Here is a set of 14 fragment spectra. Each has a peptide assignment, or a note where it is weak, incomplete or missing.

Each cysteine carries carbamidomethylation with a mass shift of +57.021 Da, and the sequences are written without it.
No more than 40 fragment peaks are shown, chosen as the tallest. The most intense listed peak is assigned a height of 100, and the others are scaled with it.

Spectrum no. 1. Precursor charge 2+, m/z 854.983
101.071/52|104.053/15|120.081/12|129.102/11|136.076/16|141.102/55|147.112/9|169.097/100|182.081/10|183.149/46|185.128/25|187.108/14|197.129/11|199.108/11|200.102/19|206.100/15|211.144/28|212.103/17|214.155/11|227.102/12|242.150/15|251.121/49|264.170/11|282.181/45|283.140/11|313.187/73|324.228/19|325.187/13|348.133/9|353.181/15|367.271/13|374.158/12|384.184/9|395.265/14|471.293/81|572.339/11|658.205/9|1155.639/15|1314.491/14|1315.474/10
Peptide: IAQIQSTLPNATPNLK
Conf.: 0.90
Runners-up: -
Calculated mass: 1707.9519 Da
Explained peaks: 101.071 -> imm Q, 129.102 -> y1-H2O, 147.112 -> y1, 185.128 -> b2, 283.140 -> int. PNA, 313.187 -> b3, 325.187 -> int. LPN, 471.293 -> y4, 572.339 -> y5, 1155.639 -> y11

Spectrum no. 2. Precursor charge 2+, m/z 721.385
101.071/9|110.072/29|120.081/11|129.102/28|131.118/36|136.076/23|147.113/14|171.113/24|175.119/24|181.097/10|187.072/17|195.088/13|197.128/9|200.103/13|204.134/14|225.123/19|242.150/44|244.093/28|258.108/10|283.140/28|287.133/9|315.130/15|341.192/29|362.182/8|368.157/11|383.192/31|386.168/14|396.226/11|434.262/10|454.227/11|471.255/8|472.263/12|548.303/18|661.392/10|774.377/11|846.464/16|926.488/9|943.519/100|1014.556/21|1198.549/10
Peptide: LGEGAAPGQINSSLK
Conf.: 0.99
Runners-up: -
Calculated mass: 1440.7573 Da
Explained peaks: 101.071 -> imm Q, 129.102 -> y1-H2O, 147.113 -> y1, 171.113 -> b2, 200.103 -> int. GAA, 244.093 -> int. GEG, 258.108 -> int. EGA, 283.140 -> int. PGQ, 315.130 -> int. GEGA, 396.226 -> int. PGQI, 434.262 -> y4, 472.263 -> y9^2+, 548.303 -> y5, 661.392 -> y6, 846.464 -> y8, 926.488 -> y9-NH3, 943.519 -> y9, 1014.556 -> y10

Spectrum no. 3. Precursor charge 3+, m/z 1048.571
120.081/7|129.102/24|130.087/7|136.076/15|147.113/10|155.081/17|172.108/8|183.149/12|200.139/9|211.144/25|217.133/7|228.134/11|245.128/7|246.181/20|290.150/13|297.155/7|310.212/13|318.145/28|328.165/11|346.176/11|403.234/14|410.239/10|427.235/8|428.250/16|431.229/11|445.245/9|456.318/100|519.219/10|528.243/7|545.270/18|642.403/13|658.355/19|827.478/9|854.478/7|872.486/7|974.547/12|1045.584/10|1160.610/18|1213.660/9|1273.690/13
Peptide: EGKLPFTVVNGAPGYINLLDAFNAWPLVK
Conf.: 0.90
Runners-up: -
Calculated mass: 3142.6855 Da
Explained peaks: 120.081 -> imm F, 129.102 -> y1-H2O, 130.087 -> y1-NH3, 136.076 -> imm Y, 147.113 -> y1, 155.081 -> int. PG, 183.149 -> int. LP-CO, 200.139 -> int. IN-CO, 211.144 -> int. LP, 217.133 -> int. PF-CO, 228.134 -> int. IN, 245.128 -> int. PF, 246.181 -> y2, 297.155 -> b3-H2O, 310.212 -> int. PLV, 318.145 -> int. PGY, 328.165 -> int. PFT-H2O, 346.176 -> int. PFT, 410.239 -> b4-H2O, 428.250 -> b4, 431.229 -> int. PGYI, 445.245 -> int. PFTV, 456.318 -> y4, 545.270 -> int. PGYIN, 642.403 -> y5, 658.355 -> int. PFTVVN, 827.478 -> y7, 854.478 -> b8-H2O, 872.486 -> b8, 974.547 -> y8, 1045.584 -> y9, 1160.610 -> y10, 1213.660 -> b12, 1273.690 -> y11

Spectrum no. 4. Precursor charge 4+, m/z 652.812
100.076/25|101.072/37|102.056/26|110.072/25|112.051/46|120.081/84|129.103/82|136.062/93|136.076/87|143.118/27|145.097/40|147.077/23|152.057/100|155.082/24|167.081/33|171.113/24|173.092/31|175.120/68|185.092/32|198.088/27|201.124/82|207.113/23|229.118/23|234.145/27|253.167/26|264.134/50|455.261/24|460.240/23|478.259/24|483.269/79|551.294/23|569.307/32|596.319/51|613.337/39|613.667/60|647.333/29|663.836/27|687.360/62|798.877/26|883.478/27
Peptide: IRPDSPSTTQTPS(ph)STRPVSEKEQ
Conf.: 0.15
Runners-up: IRPDSPSTTQTPSSTRPVS(ph)EKEQ (0.15); IRPDSPSTTQTPSS(ph)TRPVSEKEQ (0.10); IRPDSPSTTQT(ph)PSSTRPVSEKEQ (0.05)
The fragments leave the site open.
Explained peaks under the best match: 101.072 -> imm Q, 102.056 -> imm E, 147.077 -> y1, 175.120 -> b3-H2O^2+, 253.167 -> b2-NH3, 551.294 -> b5-H2O, 569.307 -> b5, 663.836 -> y12-H3PO4^2+

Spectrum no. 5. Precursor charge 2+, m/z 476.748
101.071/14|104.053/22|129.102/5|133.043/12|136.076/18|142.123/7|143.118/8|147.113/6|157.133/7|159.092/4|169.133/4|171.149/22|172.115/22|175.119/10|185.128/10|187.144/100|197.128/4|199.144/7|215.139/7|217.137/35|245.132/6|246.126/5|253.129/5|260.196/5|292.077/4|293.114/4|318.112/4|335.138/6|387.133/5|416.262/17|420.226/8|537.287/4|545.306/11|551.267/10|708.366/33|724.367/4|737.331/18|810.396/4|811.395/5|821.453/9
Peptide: MLYEAGLR
Conf.: 0.99
Runners-up: -
Calculated mass: 951.4848 Da
Explained peaks: 104.053 -> imm M, 136.076 -> imm Y, 175.119 -> y1, 217.137 -> a2, 245.132 -> b2, 416.262 -> y4, 545.306 -> y5, 708.366 -> y6, 821.453 -> y7

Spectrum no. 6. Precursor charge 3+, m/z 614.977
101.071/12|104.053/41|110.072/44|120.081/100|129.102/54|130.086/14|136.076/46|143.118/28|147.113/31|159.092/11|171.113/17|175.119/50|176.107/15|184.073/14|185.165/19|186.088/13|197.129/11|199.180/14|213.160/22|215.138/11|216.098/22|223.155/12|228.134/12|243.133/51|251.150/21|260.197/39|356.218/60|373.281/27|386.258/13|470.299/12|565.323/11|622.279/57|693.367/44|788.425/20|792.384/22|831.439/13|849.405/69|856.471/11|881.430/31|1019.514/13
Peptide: HLSVAGAGMGLGGIGQMMR
Conf.: 0.90
Runners-up: -
Calculated mass: 1841.9063 Da
Explained peaks: 101.071 -> imm Q, 104.053 -> imm M, 110.072 -> imm H, 175.119 -> y1, 186.088 -> int. GAG, 223.155 -> a2, 228.134 -> int. VAG, 251.150 -> b2, 622.279 -> y5, 693.367 -> b8, 792.384 -> y7, 849.405 -> y8, 881.430 -> b10, 1019.514 -> y10

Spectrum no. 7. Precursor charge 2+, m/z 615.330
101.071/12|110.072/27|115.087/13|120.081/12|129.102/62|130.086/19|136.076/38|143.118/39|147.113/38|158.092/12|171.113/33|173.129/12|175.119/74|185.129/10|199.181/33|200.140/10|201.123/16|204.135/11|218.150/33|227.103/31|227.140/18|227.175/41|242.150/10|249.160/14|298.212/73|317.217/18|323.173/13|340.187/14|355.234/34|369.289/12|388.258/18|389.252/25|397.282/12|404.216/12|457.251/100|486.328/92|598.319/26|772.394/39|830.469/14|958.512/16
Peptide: AVTSVSLDPAGGR
Conf.: 0.90
Runners-up: -
Calculated mass: 1228.6412 Da
Explained peaks: 143.118 -> a2, 158.092 -> y1-NH3, 171.113 -> b2, 175.119 -> y1, 457.251 -> y5, 772.394 -> y8

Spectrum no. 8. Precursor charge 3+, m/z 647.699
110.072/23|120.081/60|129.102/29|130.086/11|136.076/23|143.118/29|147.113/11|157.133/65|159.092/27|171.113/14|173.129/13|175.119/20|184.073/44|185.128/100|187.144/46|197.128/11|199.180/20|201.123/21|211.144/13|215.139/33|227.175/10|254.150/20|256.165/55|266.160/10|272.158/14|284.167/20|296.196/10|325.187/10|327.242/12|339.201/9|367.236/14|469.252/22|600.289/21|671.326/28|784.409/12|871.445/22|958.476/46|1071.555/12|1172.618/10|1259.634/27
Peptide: LAAVTIISTLSSLAMGGAHK
Conf.: 0.99
Runners-up: -
Calculated mass: 1940.0765 Da
Explained peaks: 110.072 -> imm H, 129.102 -> y1-H2O, 130.086 -> y1-NH3, 143.118 -> int. AV-CO, 147.113 -> y1, 157.133 -> a2, 171.113 -> int. AV, 173.129 -> int. VT-CO, 185.128 -> b2, 187.144 -> int. TI-CO, 197.128 -> int. TI-H2O, 199.180 -> int. II-CO, 201.123 -> int. VT, 215.139 -> int. TI, 227.175 -> int. II, 254.150 -> int. AVT-H2O, 256.165 -> b3, 266.160 -> y2-H2O, 272.158 -> int. AVT, 284.167 -> y2, 469.252 -> y5, 600.289 -> y6, 671.326 -> y7, 784.409 -> y8, 871.445 -> y9, 958.476 -> y10, 1071.555 -> y11, 1172.618 -> y12, 1259.634 -> y13

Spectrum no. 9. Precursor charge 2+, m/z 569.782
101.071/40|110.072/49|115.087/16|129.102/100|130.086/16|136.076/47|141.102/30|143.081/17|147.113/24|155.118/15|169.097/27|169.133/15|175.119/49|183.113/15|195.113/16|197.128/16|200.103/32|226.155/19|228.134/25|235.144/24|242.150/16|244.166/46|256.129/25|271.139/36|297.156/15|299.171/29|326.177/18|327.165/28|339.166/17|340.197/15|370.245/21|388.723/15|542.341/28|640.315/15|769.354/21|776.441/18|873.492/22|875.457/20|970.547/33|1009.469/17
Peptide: GALQEAEQHR
Conf.: 0.90
Runners-up: -
Calculated mass: 1137.5527 Da
Explained peaks: 101.071 -> a2, 110.072 -> imm H, 175.119 -> y1, 242.150 -> b3, 640.315 -> y5, 769.354 -> y6

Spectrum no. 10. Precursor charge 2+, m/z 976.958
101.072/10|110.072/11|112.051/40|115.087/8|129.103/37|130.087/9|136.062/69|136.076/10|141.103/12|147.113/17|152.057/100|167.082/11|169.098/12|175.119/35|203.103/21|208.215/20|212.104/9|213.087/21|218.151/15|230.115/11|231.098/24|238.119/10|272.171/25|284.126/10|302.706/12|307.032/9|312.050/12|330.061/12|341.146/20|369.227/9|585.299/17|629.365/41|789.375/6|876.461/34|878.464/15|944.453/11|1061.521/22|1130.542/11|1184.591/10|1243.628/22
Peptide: APDQSLLS(ph)PEATTGGATTR
Conf.: 0.55
Runners-up: TEETATSAHLT(ph)TPGGSLAK at M+1 (0.15)
Explained peaks under the best match: 101.072 -> imm Q, 141.103 -> a2, 169.098 -> b2, 175.119 -> y1, 284.126 -> b3, 1061.521 -> y11, 1130.542 -> y12-H3PO4, 1243.628 -> y13-H3PO4

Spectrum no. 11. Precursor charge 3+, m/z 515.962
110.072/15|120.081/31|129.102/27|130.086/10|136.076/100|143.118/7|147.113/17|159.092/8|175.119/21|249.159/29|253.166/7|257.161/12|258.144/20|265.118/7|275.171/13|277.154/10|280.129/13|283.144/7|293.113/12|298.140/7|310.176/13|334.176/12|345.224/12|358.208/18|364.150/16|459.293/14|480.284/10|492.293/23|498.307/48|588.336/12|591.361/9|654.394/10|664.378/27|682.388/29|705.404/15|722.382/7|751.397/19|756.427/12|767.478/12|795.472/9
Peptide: LRLDPSIYEAIQK
Conf.: 0.99
Runners-up: -
Calculated mass: 1544.8562 Da
Explained peaks: 129.102 -> y1-H2O, 130.086 -> y1-NH3, 136.076 -> imm Y, 147.113 -> y1, 249.159 -> int. IY-CO, 253.166 -> b2-NH3, 257.161 -> y2-H2O, 258.144 -> y2-NH3, 265.118 -> int. YE-CO, 275.171 -> y2, 277.154 -> int. IY, 293.113 -> int. YE, 364.150 -> int. YEA, 459.293 -> y4, 498.307 -> b4, 588.336 -> y5, 654.394 -> a6, 664.378 -> b6-H2O, 682.388 -> b6, 751.397 -> y6, 767.478 -> a7, 795.472 -> b7

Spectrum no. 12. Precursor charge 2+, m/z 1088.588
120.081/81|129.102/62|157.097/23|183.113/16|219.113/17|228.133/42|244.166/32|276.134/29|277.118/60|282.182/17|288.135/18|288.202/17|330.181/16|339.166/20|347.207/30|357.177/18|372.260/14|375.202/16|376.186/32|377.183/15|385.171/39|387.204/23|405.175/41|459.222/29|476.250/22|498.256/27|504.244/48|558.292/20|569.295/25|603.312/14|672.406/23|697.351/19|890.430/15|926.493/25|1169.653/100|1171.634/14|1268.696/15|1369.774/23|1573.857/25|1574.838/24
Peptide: VGAFEVGFTVPSAEIAQTKPK
Conf.: 0.99
Runners-up: -
Calculated mass: 2175.1576 Da
Explained peaks: 120.081 -> imm F, 129.102 -> a2, 157.097 -> b2, 219.113 -> int. AF, 228.133 -> b3, 244.166 -> y2, 276.134 -> int. GAF, 277.118 -> int. FE, 347.207 -> a4, 372.260 -> y3, 375.202 -> b4, 376.186 -> int. FEV, 385.171 -> int. PSAE, 405.175 -> int. GAFE, 476.250 -> a5, 498.256 -> int. PSAEI, 504.244 -> b5, 569.295 -> int. PSAEIA, 603.312 -> b6, 672.406 -> y6, 890.430 -> b9-H2O, 1169.653 -> y11, 1369.774 -> y13, 1573.857 -> y15

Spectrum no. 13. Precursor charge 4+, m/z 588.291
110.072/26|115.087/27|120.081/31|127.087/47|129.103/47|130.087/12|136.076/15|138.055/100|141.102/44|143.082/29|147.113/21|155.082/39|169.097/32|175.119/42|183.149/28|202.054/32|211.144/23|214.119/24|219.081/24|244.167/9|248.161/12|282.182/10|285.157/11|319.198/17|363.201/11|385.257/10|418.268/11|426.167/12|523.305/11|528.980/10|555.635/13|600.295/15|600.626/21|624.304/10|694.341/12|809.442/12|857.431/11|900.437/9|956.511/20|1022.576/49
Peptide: AAAAAALPES(ph)NDDKLDKEIATR
Conf.: 0.45
Runners-up: AAAAAALPESNDDKLDKEIAT(ph)R (0.15)
The fragments leave the site open.
Explained peaks under the best match: 115.087 -> a2, 143.082 -> b2, 175.119 -> y1, 214.119 -> b3, 285.157 -> b4

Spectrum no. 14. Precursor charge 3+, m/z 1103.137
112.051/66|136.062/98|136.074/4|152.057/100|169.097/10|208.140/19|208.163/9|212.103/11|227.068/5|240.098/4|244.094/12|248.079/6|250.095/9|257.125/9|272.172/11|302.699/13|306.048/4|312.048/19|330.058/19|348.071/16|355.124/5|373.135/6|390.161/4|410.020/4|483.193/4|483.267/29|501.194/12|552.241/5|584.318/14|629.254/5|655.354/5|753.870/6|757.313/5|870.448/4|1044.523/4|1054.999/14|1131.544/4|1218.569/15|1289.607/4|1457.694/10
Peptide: (ac)-SDQQQQSQPGSGTST(ph)PNPAASSSSNTATPNPR
Conf.: 0.40
Runners-up: (ac)-SDQQQQSQPGSGTS(ph)TPNPAASSSSNTATPNPR (0.20); (ac)-SDQQQQS(ph)QPGSGTSTPNPAASSSSNTATPNPR (0.15); (ac)-SDQQQQSQPGS(ph)GTSTPNPAASSSSNTATPNPR (0.10)
The fragments leave the site open.
Explained peaks under the best match: 227.068 -> b2-H2O, 272.172 -> y2, 355.124 -> b3-H2O, 373.135 -> b3, 390.161 -> int. SSNT, 483.193 -> b4-H2O, 483.267 -> y4, 501.194 -> b4, 584.318 -> y5, 629.254 -> b5, 655.354 -> y6, 757.313 -> b6, 870.448 -> y8, 1044.523 -> y10, 1131.544 -> y11, 1218.569 -> y12, 1289.607 -> y13, 1457.694 -> y15

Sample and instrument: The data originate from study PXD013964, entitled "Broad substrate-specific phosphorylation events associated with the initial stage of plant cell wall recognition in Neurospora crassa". The specimen is from Neurospora crassa. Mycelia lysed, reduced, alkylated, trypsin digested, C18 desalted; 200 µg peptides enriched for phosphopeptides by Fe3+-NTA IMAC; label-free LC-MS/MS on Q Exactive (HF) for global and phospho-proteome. The digesting enzyme was trypsin.